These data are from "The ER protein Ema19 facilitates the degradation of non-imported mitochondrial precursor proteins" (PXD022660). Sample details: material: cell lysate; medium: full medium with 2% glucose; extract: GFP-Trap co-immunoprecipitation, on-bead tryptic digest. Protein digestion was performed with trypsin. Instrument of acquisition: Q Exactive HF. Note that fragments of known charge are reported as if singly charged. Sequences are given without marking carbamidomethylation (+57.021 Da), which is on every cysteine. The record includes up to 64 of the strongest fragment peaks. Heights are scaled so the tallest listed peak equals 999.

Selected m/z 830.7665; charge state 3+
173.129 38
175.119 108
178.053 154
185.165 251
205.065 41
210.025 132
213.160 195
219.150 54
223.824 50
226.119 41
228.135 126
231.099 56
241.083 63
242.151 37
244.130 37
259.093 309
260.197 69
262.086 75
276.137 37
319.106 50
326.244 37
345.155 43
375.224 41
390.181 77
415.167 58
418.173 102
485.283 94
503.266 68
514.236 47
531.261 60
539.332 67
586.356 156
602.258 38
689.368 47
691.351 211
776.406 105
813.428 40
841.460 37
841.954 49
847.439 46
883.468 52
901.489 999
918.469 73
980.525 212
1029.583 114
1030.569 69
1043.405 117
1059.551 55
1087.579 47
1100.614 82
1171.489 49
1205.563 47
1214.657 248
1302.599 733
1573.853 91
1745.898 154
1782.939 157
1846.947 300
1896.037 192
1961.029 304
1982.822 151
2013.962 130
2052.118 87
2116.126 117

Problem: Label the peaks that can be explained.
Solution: 175.119 -> y1 +R | 691.351 -> y6 | 901.489 -> y8 +PL | 1029.583 -> y9 +K | 1100.614 -> y10 +A | 1214.657 -> y11 +N | 1573.853 -> y14 +M(+15.99)LV | 1745.898 -> y16 +GD | 1846.947 -> y17 +T | 980.525 -> y18(2+) +I | 2116.126 -> y20 +GV | 228.135 -> b2 +IN | 531.261 -> b5 +M(+15.99)GV | 883.468 -> y8-H2O | 1896.037 -> y18-CH4SO | 2052.118 -> y20-CH4SO | 415.167 -> b4-NH3 | 514.236 -> b5-NH3 | 1782.939 -> b17-NH3 | 503.266 -> a5 | 319.106 -> internal-NM(+15.99)G | 418.173 -> internal-NM(+15.99)GV

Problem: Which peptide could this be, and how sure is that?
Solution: INM(+15.99)GVITGDM(+15.99)LVNAKPLPASFNR (99%)

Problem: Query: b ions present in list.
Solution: b2 and b5.